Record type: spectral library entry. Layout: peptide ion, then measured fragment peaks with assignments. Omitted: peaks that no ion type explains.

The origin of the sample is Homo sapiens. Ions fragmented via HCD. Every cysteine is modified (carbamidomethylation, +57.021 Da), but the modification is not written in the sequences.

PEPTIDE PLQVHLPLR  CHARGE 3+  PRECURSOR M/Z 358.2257
175.119	32	y1
183.149	21	a2
193.130	7	y3++
211.144	13	b2
242.150	12	LQ internal
288.167	24	b5++
288.202	8	y2
339.202	26	b3
341.218	12	LQV internal
367.738	7	y6++
368.229	12	y3-NH3
385.255	100	y3
423.254	9	y7-NH3++
438.269	14	b4
488.307	14	y8++
498.339	34	y4
547.333	10	a5
575.329	17	b5
635.401	30	y5
734.466	22	y6
Match probability: 0.99

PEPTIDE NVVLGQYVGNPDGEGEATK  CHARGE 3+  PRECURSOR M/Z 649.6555
101.071	19	imm Q
129.102	37	y1-H2O
130.086	17	y1-NH3
136.076	73	imm Y
147.113	28	y1
186.087	17	GQ internal
186.123	100	a2
214.119	59	b2
299.171	18	LGQ internal
313.187	33	b3
452.206	47	y9++
505.264	19	y5
691.325	42	y7
774.414	22	b7
885.389	14	y9-H2O
903.405	98	y9
1074.467	44	y11
Match probability: 0.99

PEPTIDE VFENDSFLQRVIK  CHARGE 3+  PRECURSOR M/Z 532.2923
101.072	4	imm Q
102.055	17	imm E
120.081	100	imm F
129.103	34	y1-H2O
130.086	23	y1-NH3
147.113	44	y1
219.150	48	a2
242.151	4	LQ internal
247.145	8	b2
249.124	11	FE-CO internal
260.197	12	y2
277.119	10	FE internal
515.370	4	y4
610.344	16	y10++
643.424	8	y5
665.862	10	y11-H2O++
666.354	13	y11-NH3++
674.865	33	y11++
748.400	28	y12++
748.904	28	y12++ M+1
756.508	9	y6
903.574	4	y7
990.616	7	y8
1105.636	4	y9
Match probability: 0.99